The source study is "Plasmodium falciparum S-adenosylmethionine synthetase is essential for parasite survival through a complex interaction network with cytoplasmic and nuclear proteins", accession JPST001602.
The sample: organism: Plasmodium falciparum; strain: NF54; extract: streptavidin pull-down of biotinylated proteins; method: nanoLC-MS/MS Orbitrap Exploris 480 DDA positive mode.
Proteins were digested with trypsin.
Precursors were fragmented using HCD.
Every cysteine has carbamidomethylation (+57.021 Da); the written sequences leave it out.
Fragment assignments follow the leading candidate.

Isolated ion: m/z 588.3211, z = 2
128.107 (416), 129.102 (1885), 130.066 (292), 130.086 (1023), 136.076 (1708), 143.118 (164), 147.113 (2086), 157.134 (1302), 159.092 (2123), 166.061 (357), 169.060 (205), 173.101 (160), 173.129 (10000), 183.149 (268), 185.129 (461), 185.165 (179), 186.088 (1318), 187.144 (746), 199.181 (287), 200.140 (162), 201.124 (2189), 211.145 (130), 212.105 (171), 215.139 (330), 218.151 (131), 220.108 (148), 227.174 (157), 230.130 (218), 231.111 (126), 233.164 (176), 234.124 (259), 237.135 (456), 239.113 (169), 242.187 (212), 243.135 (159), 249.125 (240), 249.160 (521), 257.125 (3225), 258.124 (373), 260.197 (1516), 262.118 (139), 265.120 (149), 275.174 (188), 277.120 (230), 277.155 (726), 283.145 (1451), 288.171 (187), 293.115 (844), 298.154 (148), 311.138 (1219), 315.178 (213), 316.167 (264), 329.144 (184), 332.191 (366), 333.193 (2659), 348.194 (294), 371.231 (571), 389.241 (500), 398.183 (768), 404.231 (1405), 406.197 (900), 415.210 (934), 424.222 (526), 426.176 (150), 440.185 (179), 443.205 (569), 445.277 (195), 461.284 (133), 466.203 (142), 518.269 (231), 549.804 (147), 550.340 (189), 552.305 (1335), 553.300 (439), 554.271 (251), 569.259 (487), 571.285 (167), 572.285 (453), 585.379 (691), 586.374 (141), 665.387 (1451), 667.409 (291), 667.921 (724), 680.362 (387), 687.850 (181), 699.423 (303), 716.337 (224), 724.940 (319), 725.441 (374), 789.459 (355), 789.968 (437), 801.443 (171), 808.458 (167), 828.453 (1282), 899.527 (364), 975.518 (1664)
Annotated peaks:
ion	m/z
a2	173.129
y5 2+	333.193
b2	201.124
y1	147.113
y1-H2O	129.102
Y immonium	136.076
y7	975.518
y2	260.197
int FY-CO	283.145
y5	665.387
y4	552.305
y6	828.453
int FY	311.138
y1-NH3	130.086
int IYE	406.197
int YE	293.115
int YI	277.155
y3-H2O	371.231
int IFY	424.222
int YI-CO	249.160
y3	389.241
int YIYE	569.259
int EI-CO	215.139
b3	348.194
y2-H2O	242.187
int EI	243.135
int YE-CO	265.120
Candidate sequences:
1) SIFYIYEIK: 99%
PTMs: none | Molecular formula: C59H86N10O15 | Intensity explained: 58% | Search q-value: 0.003 | Precursor neutral mass: 1174.628 Da